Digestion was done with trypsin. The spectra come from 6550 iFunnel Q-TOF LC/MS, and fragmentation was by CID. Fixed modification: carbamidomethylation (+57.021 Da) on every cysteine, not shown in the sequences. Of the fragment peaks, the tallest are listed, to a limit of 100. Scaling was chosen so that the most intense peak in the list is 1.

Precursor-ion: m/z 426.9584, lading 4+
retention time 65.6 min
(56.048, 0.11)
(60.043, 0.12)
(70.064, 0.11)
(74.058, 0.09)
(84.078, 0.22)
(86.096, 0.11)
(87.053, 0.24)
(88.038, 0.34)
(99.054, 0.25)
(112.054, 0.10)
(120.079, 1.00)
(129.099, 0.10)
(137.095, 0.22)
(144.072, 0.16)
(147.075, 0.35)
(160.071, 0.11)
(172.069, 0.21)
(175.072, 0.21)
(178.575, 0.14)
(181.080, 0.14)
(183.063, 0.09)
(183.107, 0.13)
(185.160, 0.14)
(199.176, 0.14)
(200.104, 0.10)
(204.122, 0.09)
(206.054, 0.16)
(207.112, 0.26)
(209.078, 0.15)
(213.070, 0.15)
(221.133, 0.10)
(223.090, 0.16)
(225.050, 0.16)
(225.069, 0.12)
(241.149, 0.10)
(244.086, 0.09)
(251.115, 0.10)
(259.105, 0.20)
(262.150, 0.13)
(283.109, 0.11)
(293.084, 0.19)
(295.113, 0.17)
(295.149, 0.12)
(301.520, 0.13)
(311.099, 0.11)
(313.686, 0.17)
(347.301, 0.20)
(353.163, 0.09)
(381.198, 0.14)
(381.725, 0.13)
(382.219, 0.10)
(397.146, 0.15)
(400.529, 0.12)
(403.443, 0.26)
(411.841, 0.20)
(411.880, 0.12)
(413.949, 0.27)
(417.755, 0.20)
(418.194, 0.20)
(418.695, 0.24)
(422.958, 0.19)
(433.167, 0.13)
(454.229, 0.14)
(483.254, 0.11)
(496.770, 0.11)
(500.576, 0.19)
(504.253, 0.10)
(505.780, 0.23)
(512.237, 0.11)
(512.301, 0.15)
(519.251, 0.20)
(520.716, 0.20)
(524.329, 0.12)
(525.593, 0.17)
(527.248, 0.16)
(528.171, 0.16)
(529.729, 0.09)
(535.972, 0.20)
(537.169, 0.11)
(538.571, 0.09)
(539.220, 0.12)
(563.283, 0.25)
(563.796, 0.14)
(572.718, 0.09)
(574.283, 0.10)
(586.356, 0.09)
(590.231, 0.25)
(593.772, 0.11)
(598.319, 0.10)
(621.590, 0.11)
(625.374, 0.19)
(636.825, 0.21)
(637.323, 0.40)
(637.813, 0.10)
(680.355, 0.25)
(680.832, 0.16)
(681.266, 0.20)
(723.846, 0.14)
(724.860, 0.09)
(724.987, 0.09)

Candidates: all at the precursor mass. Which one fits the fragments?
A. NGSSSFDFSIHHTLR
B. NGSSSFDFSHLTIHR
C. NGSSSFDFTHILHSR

Selected: C, NGSSSFDFTHILHSR.

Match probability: 0.99
What each peak is:
| m/z | ion |
|---|---|
| 120.079 | imm(F) |
| 88.038 | imm(D) |
| 563.283 | y9^2 |
| 680.355 | y11^2 |
| 505.780 | y8^2 |
| 172.069 | b2 |
| 636.825 | y10^2 |
| 259.105 | b3 |
| 625.374 | y5 |
| 512.301 | y4 |
| 381.198 | y3-18 |
| 723.846 | y12^2 |
| 262.150 | y2 |
| 381.725 | y6^2 |
| 433.167 | b5 |
| 60.043 | imm(S) |
| 86.096 | imm(L/I) |
| 496.770 | y8-18^2 |